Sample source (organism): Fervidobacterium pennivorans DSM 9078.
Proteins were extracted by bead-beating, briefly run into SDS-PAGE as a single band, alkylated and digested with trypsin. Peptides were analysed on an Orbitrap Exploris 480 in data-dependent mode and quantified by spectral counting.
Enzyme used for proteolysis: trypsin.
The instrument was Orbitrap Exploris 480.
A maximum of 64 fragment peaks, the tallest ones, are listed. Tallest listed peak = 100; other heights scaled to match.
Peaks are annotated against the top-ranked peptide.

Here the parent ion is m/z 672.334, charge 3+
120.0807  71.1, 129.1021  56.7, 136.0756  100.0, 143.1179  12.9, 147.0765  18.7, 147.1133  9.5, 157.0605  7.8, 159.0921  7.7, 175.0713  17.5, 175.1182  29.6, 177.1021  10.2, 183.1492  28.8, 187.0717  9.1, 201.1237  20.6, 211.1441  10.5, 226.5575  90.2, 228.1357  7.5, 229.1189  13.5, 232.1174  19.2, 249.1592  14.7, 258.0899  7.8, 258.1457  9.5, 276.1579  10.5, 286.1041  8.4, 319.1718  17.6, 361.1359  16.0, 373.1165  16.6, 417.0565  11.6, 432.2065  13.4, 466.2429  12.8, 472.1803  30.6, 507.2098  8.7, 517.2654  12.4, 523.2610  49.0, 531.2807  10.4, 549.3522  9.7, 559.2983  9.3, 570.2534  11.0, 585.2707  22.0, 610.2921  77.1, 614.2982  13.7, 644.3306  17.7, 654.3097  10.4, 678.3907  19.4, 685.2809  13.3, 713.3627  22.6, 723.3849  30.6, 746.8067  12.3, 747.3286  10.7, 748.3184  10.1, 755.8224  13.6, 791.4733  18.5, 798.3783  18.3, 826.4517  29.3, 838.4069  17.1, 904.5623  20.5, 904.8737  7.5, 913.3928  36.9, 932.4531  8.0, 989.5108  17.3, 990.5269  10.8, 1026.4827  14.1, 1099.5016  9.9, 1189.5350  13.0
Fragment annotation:
129.1021 → y1-H2O
136.0756 → imm(Y)
147.1133 → y1
258.1457 → y2-H2O
276.1579 → y2
373.1165 → internal PC(cam)D
507.2098 → internal DIDY
570.2534 → y4
585.2707 → internal PC(cam)DVI
614.2982 → b5
685.2809 → y5
713.3627 → b6
723.3849 → b12++
798.3783 → y6
826.4517 → b7
913.3928 → y7
989.5108 → b8
1026.4827 → y8
1189.5350 → y9
Top hit: KIPC(cam)DVIYLDIDYMEK
Confidence in the match: secure
Formula: C91H143N19O28S2
Matched intensity: 34%
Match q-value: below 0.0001
Protein match: Family 31 glycosyl hydrolase, alpha-glucosidase (Ferpe_1831, H9UED9)
Location: 206-221
Species: Fervidobacterium pennivorans
Order not fixed by the main ion series: K1-D5, Y13-M14